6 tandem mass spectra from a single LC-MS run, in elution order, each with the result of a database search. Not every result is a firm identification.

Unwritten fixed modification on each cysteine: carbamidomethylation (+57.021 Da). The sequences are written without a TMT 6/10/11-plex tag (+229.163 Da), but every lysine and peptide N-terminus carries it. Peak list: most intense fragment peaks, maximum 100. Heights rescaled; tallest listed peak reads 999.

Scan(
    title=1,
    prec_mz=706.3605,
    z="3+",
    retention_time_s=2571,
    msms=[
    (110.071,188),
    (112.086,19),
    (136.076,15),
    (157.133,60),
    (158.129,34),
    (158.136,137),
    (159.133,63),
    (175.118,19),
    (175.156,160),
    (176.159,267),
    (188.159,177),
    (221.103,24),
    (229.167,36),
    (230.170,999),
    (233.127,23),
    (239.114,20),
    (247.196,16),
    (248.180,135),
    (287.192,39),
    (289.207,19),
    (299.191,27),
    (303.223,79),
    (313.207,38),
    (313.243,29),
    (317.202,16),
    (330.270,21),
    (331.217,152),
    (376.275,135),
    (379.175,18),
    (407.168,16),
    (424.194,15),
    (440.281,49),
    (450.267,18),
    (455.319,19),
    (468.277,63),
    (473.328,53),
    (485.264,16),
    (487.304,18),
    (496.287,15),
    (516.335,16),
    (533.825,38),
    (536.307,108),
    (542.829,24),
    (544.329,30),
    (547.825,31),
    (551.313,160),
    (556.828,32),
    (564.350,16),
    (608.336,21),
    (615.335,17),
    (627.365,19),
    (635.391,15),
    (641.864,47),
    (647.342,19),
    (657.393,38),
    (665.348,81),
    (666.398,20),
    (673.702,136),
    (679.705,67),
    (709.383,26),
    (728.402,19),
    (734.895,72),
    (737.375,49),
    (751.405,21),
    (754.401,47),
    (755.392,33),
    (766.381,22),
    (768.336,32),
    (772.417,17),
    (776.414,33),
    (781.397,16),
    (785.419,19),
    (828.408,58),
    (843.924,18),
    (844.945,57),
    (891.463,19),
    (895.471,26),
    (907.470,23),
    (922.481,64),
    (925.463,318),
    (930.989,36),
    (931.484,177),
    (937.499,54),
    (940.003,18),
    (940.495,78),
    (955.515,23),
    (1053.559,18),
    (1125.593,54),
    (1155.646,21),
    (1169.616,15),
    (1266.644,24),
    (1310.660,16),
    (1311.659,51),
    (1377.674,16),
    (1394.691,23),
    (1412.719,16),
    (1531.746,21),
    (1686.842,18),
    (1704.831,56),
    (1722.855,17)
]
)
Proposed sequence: THT[+79.9663]GEKPYECK
Confidence in the match: 0.99
Mods: phosphorylation on T3
Residues the ladder does not order: G4-E5
Fragment assignments:
y1: 376.275
y2: 536.307
y3: 665.348
y4: 828.408
y5: 925.463
y6++: 641.864
y8++: 734.895
b1: 331.217
b2: 468.277
y3-H2O: 647.342
y9-H3PO4++: 776.414
y10-H3PO4++: 844.945
b2-H2O: 450.267
b3-H3PO4: 551.313
b4-H3PO4: 608.336
b5-H3PO4: 737.375
b6-H3PO4++: 547.825
a1: 303.223
a2: 440.281
prec-H3PO4+++: 673.702
internal-GEK: 544.329
immonium H: 110.071
immonium Y: 136.076
tag ion: 230.170

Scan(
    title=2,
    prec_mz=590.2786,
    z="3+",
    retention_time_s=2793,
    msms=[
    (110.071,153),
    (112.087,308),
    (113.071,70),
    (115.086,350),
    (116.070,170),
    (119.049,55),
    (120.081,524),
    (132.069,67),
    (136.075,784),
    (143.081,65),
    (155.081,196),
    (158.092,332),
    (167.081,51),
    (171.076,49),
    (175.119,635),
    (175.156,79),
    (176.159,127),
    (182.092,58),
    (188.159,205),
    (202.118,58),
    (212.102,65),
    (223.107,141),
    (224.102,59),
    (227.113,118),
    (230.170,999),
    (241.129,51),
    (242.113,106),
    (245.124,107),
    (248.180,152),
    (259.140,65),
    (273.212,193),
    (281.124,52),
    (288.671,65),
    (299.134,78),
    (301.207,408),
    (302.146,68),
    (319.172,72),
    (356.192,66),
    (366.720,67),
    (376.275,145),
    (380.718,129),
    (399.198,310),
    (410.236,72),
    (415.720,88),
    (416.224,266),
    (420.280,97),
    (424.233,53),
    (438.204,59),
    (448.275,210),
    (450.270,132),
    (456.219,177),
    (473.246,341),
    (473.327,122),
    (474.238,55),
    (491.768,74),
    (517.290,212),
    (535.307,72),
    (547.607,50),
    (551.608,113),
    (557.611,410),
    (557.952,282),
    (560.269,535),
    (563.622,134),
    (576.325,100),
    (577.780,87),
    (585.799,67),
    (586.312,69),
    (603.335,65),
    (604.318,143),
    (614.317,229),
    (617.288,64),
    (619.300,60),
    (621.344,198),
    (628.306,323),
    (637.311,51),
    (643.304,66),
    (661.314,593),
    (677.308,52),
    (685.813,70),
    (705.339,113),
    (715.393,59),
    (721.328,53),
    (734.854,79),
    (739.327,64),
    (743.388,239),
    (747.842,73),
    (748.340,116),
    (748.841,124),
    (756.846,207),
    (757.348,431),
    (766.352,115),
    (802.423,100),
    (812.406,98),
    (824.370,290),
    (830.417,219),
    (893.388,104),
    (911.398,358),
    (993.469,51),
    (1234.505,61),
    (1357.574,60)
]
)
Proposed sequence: AFSS[+79.9663]RSYTSGPGSR
Confidence in the match: 0.35
Alternatives: AFSSRS[+79.9663]YTSGPGSR (0.30); AFS[+79.9663]SRSYTSGPGSR (0.30)
The peaks do not settle the modification site.
Fragment assignments (best match):
y1: 175.119
y3: 319.172
y4: 416.224
y5: 473.246
b1: 301.207
b2: 448.275
b3: 535.307
b10++: 677.308
y1-NH3: 158.092
y2-NH3: 245.124
y3-NH3: 302.146
y4-NH3: 399.198
b5-H3PO4++: 380.718
b6-H3PO4++: 424.233
a1: 273.212
a2: 420.280
internal-GP: 155.081
internal-GPG: 212.102
internal-SGP-H2O: 224.102
internal-SGP: 242.113
internal-SGPG: 299.134
immonium R-NH3: 112.087
immonium F: 120.081
immonium Y: 136.075
tag ion: 230.170

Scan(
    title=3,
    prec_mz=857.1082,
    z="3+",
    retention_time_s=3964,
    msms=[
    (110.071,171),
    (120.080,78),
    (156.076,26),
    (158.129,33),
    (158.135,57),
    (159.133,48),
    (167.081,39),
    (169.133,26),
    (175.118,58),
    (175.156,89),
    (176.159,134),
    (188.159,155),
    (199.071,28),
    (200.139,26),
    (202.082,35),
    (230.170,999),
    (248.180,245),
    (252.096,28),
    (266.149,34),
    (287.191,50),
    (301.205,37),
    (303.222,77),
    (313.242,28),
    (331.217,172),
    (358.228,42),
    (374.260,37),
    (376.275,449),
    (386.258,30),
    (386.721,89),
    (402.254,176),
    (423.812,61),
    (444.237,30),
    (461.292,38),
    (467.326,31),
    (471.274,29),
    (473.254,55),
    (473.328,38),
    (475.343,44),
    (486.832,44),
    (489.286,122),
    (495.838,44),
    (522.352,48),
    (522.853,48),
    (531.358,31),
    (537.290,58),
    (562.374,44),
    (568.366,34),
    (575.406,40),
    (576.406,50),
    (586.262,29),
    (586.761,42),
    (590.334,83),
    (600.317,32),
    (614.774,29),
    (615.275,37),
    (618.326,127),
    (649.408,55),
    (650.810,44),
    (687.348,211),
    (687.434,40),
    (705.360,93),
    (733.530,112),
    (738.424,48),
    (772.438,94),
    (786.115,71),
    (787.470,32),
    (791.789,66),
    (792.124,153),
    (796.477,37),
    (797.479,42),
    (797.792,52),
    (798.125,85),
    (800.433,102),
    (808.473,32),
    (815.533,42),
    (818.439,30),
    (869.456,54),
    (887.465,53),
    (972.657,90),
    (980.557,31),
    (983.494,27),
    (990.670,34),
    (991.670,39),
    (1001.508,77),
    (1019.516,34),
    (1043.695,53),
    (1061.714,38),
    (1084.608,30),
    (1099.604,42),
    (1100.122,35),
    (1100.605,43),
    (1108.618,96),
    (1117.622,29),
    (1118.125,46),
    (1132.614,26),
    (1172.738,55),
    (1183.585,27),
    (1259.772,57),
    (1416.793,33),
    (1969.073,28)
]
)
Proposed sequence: TASESIS[+79.9663]NLS[+79.9663]EAGSIKK
Confidence in the match: 0.65
Alternatives: TASESIS[+79.9663]NLSEAGS[+79.9663]IKK (0.25); TASESISNLS[+79.9663]EAGS[+79.9663]IKK (0.05)
The peaks do not settle the modification site.
Fragment assignments (best match):
y1: 376.275
y2: 733.530
y3++: 423.812
y4++: 467.326
y5: 990.670
y5++: 495.838
y6: 1061.714
y6++: 531.358
b1: 331.217
b2: 402.254
b3: 489.286
b4: 618.326
b5: 705.360
b6: 818.439
y5-H2O: 972.657
y5-H2O++: 486.832
y6-H2O: 1043.695
y6-H2O++: 522.352
y7-H2O: 1172.738
y8-H3PO4: 1259.772
b3-H2O: 471.274
b4-H2O: 600.317
b5-H2O: 687.348
b6-H2O: 800.433
b7-H3PO4: 887.465
b8-H3PO4: 1001.508
a1: 303.222
a2: 374.260
a3: 461.292
a4: 590.334
tag ion: 230.170
y6-H2O++ iso1: 522.853
y5 iso1: 991.670

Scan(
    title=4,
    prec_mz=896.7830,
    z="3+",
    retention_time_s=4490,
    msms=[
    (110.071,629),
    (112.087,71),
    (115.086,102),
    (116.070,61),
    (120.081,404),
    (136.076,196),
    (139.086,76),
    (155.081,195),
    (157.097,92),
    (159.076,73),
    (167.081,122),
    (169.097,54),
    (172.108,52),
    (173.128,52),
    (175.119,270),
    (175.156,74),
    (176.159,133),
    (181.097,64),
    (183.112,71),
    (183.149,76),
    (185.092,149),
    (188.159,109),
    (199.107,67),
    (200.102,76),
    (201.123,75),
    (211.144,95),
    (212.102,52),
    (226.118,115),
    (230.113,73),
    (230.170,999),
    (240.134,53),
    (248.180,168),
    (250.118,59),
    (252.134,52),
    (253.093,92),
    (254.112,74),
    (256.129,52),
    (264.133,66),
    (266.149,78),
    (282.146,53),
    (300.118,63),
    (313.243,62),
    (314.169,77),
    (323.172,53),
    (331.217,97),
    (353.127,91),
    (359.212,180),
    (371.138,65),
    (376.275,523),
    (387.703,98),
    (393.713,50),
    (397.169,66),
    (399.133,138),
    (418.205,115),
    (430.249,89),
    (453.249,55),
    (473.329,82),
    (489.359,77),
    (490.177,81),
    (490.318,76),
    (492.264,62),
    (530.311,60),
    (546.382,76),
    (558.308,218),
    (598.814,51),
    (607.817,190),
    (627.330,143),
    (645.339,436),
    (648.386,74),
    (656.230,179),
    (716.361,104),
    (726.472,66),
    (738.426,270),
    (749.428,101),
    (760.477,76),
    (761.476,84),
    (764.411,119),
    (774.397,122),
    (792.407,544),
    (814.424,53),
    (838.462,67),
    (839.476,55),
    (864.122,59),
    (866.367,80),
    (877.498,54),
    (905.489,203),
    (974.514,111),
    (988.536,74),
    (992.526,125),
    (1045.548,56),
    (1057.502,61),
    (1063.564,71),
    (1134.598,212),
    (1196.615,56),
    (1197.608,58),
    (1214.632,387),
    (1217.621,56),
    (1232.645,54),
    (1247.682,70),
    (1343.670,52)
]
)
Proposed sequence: EAQSFISAAIEPES[+79.9663]GKSNER
Confidence in the match: 0.50
Alternatives: EAQSFISAAIEPESGKS[+79.9663]NER (0.50)
The peaks do not settle the modification site.
Fragment assignments (best match):
y1: 175.119
y3: 418.205
b1: 359.212
b2: 430.249
b3: 558.308
b4: 645.339
b5: 792.407
b6: 905.489
b7: 992.526
b8: 1063.564
b9: 1134.598
b10: 1247.682
y7-H3PO4: 988.536
y9-H3PO4: 1214.632
y9-H3PO4++: 607.817
y10-H3PO4: 1343.670
y17-NH3++: 1057.502
b4-H2O: 627.330
b5-H2O: 774.397
b7-H2O: 974.514
b8-H2O: 1045.548
a1: 331.217
a3: 530.311
a5: 764.411
a6: 877.498
prec-H3PO4+++: 864.122
internal-SAA-H2O: 212.102
internal-SAA: 230.113
internal-AIE: 314.169
immonium R-NH3: 112.087
immonium F: 120.081
tag ion: 230.170

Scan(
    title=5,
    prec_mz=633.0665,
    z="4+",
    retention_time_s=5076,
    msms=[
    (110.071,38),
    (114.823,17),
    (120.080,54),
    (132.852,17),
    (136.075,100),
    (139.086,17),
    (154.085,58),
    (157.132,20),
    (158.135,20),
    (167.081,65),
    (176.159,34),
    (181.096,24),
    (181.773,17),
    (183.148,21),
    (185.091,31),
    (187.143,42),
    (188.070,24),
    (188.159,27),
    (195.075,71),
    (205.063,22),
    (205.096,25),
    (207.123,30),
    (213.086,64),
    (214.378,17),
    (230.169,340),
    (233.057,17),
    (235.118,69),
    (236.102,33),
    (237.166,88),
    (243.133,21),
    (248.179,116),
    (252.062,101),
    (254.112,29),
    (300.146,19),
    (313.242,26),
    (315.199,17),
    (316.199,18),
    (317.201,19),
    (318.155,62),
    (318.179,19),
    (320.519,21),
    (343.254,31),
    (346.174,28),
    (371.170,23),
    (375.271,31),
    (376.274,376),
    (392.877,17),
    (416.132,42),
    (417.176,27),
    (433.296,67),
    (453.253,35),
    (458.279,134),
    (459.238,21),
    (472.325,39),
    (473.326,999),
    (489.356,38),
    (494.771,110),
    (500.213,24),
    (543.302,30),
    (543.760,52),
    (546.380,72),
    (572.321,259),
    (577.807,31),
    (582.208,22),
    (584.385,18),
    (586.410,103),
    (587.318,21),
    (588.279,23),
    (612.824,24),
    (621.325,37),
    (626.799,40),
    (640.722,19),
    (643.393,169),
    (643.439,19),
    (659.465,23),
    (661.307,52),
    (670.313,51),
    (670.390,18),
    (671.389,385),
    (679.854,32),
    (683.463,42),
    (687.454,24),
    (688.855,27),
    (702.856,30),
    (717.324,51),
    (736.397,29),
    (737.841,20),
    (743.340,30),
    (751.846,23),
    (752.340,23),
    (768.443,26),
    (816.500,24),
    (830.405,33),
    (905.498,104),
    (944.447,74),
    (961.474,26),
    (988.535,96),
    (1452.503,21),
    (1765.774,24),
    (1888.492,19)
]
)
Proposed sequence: LDNVPHT[+79.9663]PS[+79.9663]SYIETLPK
Confidence in the match: 0.85
Alternatives: LDNVPHT[+79.9663]PSS[+79.9663]YIETLPK (0.10)
The peaks do not settle the modification site.
Mods: phosphorylation on T7 and phosphorylation on S9
Residues the ladder does not order: P8-I12
Fragment assignments (best match):
y1: 376.274
y2: 473.326
y2++: 237.166
y3: 586.410
y4: 687.454
y5: 816.500
b1: 343.254
b2: 458.279
b3: 572.321
b4: 671.389
b5: 768.443
b6: 905.498
b6++: 453.253
b7++: 543.760
b7-H3PO4: 988.535
b7-H3PO4++: 494.771
b8-H3PO4++: 543.302
b9-H3PO4++: 626.799
b10-H3PO4++: 670.313
b11-H3PO4++: 751.846
a4: 643.393
internal-PH-CO: 207.123
internal-PH: 235.118
internal-IE: 243.133
internal-PHT[+79.9663]: 416.132
immonium H: 110.071
immonium Y: 136.075
tag ion: 230.169

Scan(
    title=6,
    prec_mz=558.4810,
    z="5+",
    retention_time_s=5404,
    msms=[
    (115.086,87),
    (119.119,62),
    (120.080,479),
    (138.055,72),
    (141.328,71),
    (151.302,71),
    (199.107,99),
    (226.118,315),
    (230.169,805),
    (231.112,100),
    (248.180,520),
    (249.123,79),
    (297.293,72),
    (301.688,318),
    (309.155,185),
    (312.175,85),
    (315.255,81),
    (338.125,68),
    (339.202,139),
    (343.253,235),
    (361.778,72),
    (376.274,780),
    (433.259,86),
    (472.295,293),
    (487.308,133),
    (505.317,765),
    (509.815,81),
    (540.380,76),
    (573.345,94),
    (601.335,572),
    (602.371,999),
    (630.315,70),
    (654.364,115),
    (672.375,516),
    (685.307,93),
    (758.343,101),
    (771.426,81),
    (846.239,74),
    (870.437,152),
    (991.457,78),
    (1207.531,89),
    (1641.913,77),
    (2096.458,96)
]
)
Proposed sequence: IEEAM[+15.9949]DGSET[+79.9663]PQLFTVLPEK
Confidence in the match: 0.70
Alternatives: IEEAM[+15.9949]DGSETPQLFT[+79.9663]VLPEK (0.15)
The peaks do not settle the modification site.
Fragment assignments (best match):
y1: 376.274
y2: 505.317
y3: 602.371
y3++: 301.688
b1: 343.253
b2: 472.295
b3: 601.335
b4: 672.375
b7: 991.457
b9: 1207.531
y2-H2O: 487.308
b4-H2O: 654.364
b6-CH4SO: 870.437
a1: 315.255
a3: 573.345
internal-PQ: 226.118
internal-FT-H2O: 231.112
internal-FT: 249.123
internal-PQL: 339.202
immonium F: 120.080
tag ion: 230.169

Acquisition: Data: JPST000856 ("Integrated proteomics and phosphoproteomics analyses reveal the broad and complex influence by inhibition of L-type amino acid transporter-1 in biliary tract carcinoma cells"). The sample was prepared from Homo sapiens. The sample: strain: KKU-100; material: biliary tract cancer cells; extract: IMAC phosphopeptide enrichment. Protein cleavage by trypsin. Instrument of acquisition: Q Exactive.